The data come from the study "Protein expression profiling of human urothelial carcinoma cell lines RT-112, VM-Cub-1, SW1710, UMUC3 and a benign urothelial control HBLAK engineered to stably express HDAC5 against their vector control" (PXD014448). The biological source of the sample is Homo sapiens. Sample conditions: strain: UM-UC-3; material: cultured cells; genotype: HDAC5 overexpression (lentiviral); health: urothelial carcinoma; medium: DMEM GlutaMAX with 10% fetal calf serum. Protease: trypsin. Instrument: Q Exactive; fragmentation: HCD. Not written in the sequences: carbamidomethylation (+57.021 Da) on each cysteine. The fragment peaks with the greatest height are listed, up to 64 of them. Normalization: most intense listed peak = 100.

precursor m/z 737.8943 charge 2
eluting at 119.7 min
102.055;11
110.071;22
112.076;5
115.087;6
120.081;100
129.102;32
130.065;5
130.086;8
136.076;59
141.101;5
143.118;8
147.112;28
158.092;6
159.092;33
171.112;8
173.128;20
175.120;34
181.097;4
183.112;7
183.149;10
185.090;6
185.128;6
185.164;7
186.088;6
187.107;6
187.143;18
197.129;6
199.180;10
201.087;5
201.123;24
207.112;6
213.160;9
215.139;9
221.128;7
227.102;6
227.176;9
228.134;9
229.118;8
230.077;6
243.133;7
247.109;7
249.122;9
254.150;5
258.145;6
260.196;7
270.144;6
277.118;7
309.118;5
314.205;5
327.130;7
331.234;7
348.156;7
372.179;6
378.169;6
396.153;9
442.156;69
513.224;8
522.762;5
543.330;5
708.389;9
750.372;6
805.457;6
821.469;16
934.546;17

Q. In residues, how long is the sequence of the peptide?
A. Length: 13 residues.

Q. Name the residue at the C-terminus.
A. Lysine, symbol K.

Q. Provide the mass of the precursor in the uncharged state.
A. A neutral mass of 1473.774 Da follows from (m/z − 1.00728) × 2.

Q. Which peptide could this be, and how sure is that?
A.
1) (pyro)-QTNDVLLTFEALK | 0.99

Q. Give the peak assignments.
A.
147.112 y1
260.196 y2
331.234 y3
708.389 y6
821.469 y7
934.546 y8
327.130 b3
442.156 b4
129.102 y1-H2O
130.086 y1-NH3
314.205 y3-NH3
309.118 b3-H2O
750.372 b7-NH3
185.090 a2
348.156 FEA internal
102.055 immonium E
120.081 immonium F

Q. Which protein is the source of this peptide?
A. DDB1- and CUL4-associated factor 1 (DCAF1, Q9Y4B6), residues 364 to 376.

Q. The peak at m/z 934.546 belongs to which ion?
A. You are looking at y8 at m/z 934.546, which corresponds to the last 8 residues (LLTFEALK), charge 1+.

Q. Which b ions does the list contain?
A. b3 and b4.

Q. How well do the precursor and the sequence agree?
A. We calculate m/z 737.8930, so the error is +1.7 ppm.